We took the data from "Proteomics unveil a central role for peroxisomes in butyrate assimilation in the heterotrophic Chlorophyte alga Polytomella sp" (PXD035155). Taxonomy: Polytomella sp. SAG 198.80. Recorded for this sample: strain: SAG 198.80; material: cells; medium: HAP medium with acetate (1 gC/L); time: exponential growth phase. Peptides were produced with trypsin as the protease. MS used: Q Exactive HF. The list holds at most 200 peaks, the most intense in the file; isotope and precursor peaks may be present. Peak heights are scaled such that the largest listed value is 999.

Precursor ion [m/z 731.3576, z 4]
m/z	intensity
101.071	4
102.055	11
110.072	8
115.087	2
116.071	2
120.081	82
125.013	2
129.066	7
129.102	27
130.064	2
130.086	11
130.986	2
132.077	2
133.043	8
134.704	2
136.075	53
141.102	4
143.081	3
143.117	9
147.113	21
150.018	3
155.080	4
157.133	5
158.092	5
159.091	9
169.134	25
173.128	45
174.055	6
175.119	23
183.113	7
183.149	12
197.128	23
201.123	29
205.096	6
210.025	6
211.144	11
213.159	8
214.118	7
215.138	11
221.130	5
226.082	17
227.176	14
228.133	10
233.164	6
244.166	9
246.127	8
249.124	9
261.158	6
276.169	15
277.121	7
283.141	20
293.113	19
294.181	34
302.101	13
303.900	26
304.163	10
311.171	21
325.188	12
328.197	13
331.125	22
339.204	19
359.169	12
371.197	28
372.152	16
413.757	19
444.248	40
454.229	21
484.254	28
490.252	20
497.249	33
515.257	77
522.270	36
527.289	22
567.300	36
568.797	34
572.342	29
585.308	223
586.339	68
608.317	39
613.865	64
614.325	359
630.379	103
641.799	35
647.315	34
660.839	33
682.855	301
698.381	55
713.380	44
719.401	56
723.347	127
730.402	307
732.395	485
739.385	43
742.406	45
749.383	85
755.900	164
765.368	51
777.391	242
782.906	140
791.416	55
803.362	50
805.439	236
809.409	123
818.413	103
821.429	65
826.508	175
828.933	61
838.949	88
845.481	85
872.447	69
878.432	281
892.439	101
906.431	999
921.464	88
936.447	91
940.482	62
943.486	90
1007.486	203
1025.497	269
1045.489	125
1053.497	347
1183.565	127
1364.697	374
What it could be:
- RVDGSVYEFPVNQTFNENQITW[+3.9949]FK: 90%
Modifications: oxidation to kynurenine on W22; Calculated monoisotopic mass: 2921.3984 Da; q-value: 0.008; Residues whose order the peaks leave open: R1-S5, P10-F15, N16-E17, N18-Q19
Matched peaks: 147.113 (y1), 294.181 (y2), 484.254 (y3), 585.308 (y4), 698.381 (y5), 940.482 (y7), 1183.565 (y9), 515.257 (b5), 614.325 (b6), 777.391 (b7), 906.431 (b8), 1053.497 (b9), 129.102 (y1-H2O), 130.086 (y1-NH3), 276.169 (y2-H2O), 120.081 (b2-NH3 2+), 497.249 (b5-H2O), 249.124 (b5-H2O 2+), 878.432 (a8), 1025.497 (a9), 169.134 (internal PV-CO), 197.128 (internal PV), 214.118 (internal VN), 215.138 (internal IT), 293.113 (internal YE), 311.171 (internal PVN), 372.152 (internal ENQ), 101.071 (imm Q), 102.055 (imm E), 136.075 (imm Y), 159.091 (imm W)